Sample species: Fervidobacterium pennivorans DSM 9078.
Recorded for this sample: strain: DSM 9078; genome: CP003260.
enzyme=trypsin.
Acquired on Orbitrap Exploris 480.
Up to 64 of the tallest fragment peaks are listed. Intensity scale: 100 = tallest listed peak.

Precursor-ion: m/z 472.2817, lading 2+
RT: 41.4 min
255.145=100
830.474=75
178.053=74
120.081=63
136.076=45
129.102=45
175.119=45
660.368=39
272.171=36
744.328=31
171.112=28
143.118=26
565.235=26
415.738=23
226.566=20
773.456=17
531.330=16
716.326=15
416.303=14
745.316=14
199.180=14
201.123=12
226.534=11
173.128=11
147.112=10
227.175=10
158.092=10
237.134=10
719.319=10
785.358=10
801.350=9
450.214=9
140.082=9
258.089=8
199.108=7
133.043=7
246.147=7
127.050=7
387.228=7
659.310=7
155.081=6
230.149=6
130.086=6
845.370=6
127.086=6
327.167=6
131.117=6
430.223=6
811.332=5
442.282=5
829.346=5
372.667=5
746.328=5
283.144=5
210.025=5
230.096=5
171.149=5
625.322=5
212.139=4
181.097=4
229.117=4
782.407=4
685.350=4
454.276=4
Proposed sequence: IGLEDLKR (99%)
Elemental formula: C41H74N12O13
Calculated mass: 942.5498 Da
Matched intensity: 28%
Bond coverage: 6 of 7
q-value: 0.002
Organism: Fervidobacterium pennivorans
Observed mass: 942.549 Da
Residues whose order the peaks leave open: L6-K7
Assigned peaks:
mz,ion
830.474,y7
175.119,y1
660.368,y5
171.112,b2
143.118,a2
415.738,y7^2+
773.456,y6
531.330,y4
416.303,y3
158.092,y1-NH3
387.228,y6^2+